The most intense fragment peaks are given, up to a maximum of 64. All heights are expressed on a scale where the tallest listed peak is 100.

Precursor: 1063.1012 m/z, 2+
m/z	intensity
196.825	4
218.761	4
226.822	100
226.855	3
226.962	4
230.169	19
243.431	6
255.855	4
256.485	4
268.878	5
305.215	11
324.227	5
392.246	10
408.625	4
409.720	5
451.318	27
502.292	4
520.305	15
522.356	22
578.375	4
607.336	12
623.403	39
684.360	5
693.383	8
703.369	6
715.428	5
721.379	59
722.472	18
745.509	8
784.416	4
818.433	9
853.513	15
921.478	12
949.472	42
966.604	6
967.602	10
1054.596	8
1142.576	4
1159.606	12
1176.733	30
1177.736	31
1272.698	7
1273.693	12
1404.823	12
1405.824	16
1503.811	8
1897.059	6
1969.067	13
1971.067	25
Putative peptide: (tmtpro)-SQSNPMPIIMVTAK(tmtpro)
Assignment confidence: confident, 99%
Modified residues: a TMTpro tag on the N-terminus and a TMTpro tag on K14 | Calculated mass: 2124.1932 Da | Error: -2.5 ppm | Explained intensity: 63% | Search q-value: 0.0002 | Measured neutral mass: 2124.188 Da | Residues whose order the peaks leave open: P7-I8
Fragment matches:
ion	m/z
b(4)	721.379
b(6)	949.472
y(3)	623.403
y(8) M+1	1177.736
y(8)	1176.733
y(1)	451.318
y(2)	522.356
y(4)	722.472
y(10) M+1	1405.824
y(5)	853.513
b(2)	520.305
b(8)	1159.606
y(10)	1404.823
a(6)	921.478
b(3)	607.336
whole tag	305.215
b(1)	392.246
b(5)	818.433
a(4)	693.383
p-NH3^2+	1054.596
b(9)	1272.698
y(6)	966.604
b(4)-H2O	703.369
internal-PII	324.227
b(8)-NH3	1142.576
b(2)-H2O	502.292

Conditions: Enzymatic digestion was performed using trypsin. The mass spectrometer was Orbitrap Fusion Lumos.